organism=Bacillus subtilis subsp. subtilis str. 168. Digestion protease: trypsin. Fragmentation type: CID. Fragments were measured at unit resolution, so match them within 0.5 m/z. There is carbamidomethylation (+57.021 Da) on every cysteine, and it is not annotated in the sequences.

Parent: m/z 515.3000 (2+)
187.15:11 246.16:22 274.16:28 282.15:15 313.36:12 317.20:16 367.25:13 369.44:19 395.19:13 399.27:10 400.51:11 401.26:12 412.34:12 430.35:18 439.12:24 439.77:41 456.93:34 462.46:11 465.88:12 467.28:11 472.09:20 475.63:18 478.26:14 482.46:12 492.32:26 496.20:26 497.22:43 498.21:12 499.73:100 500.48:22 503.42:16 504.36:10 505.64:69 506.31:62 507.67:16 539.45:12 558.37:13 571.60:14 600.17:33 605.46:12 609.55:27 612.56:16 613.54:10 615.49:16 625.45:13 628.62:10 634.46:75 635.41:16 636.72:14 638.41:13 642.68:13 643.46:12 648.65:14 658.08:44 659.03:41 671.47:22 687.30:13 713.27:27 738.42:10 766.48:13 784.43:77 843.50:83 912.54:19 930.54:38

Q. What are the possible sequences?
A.
1. VSGDLQIAKV, confident

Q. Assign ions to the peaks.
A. 246.16 -> y_2; 317.20 -> y_3; 430.35 -> y_4; 558.37 -> y_5; 671.47 -> y_6; 843.50 -> y_8; 930.54 -> y_9; 465.88 -> y_9 2+; 187.15 -> b_2; 600.17 -> b_6; 784.43 -> b_8; 912.54 -> b_9; 412.34 -> y_4-H2O; 766.48 -> b_8-H2O; 456.93 -> b_9 2+ or y_9-H2O 2+; 506.31 -> precursor-H2O 2+